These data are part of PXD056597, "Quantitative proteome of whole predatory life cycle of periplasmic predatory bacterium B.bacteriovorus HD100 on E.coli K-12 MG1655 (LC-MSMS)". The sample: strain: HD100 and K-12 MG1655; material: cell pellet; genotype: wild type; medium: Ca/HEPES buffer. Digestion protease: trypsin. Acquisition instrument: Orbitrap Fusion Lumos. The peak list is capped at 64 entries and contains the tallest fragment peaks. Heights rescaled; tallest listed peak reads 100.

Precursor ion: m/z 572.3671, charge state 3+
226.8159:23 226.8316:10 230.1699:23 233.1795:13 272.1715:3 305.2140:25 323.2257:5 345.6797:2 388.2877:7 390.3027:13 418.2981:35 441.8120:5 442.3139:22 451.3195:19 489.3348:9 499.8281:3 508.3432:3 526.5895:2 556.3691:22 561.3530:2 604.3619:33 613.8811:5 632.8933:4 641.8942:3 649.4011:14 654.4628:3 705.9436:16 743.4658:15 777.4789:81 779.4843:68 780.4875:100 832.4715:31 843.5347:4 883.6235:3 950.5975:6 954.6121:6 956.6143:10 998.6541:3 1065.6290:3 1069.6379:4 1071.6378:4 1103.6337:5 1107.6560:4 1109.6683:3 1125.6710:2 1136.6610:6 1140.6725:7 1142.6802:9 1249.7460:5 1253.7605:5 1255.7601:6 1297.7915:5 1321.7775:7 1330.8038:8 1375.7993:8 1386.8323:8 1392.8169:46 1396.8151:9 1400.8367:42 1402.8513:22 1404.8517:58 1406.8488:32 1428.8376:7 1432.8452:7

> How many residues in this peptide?
A total of 7 residues.

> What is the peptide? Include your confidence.
(tmtpro)-IADLDK(tmtpro)K(tmtpro)
How sure: very strong, 99%

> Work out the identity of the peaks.
y1+ (451.32), y2+ (883.62), y2++ (442.31), y3+ (998.65), y3++ (499.83), y4++ (556.37), y5++ (613.88), y6+ (1297.79), y6++ (649.40), b1+ (418.30), b2+ (489.33), b3+ (604.36), b5+ (832.47), b6++ (632.89), a1+ (390.30), tag ion (305.21)

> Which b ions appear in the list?
b1, b2, b3, b5 and b6.